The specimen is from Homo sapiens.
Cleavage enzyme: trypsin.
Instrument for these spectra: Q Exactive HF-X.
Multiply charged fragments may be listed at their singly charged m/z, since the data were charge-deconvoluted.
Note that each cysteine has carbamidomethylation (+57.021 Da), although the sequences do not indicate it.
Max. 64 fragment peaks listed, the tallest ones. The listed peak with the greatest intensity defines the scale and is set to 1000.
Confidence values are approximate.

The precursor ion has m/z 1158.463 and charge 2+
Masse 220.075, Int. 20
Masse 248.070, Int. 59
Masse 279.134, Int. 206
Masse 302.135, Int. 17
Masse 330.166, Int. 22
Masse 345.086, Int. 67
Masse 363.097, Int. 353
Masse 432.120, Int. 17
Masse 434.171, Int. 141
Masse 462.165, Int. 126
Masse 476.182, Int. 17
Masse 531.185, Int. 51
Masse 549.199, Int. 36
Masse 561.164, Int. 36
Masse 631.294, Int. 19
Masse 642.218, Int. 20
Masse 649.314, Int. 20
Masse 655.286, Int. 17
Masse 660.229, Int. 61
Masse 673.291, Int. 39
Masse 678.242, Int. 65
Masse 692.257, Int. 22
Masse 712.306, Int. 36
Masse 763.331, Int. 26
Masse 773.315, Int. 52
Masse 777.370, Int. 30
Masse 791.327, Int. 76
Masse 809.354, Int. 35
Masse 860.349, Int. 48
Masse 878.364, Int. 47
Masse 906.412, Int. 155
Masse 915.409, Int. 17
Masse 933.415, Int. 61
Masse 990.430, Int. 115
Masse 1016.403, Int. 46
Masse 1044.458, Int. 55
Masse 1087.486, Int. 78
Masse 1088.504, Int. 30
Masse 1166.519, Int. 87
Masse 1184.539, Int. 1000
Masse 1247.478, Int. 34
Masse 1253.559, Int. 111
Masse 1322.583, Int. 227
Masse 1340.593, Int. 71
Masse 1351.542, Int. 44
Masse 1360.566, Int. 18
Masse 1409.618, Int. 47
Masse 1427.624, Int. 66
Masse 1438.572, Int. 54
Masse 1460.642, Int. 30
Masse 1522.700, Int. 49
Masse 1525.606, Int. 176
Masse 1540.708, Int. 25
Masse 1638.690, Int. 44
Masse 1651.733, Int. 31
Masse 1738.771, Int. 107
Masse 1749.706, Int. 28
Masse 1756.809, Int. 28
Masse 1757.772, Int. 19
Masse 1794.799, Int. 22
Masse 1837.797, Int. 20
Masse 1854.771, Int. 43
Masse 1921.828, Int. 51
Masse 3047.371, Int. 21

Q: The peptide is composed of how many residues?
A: 20 amino acid residues.

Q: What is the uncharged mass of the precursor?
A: Neutral mass: 2314.911 Da; formula: (m/z − 1.00728) × 2.

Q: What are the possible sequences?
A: CSDVSELSSS(ph)PPGPYHQEPY (confidence 99%)

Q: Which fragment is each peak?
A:
a2: 220.075
b2: 248.070
y2: 279.134
int. SDV: 302.135
int. SEL: 330.166
b3-18: 345.086
b3: 363.097
a4: 434.171
b4: 462.165
b5-18: 531.185
b5: 549.199
int. PPGPYH: 649.314
y5-18: 655.286
b6-18: 660.229
y5: 673.291
b6: 678.242
a7: 763.331
b7-18: 773.315
b7: 791.327
b8-18: 860.349
b8: 878.364
y7-18: 915.409
y7: 933.415
y8: 990.430
y9: 1087.486
y10-18: 1166.519
y10: 1184.539
y11-98: 1253.559
y12-98: 1340.593
y11: 1351.542
y13-98: 1427.624
y12: 1438.572
y13: 1525.606
y14-98: 1540.708
y14: 1638.690
y15-18: 1749.706
y16: 1854.771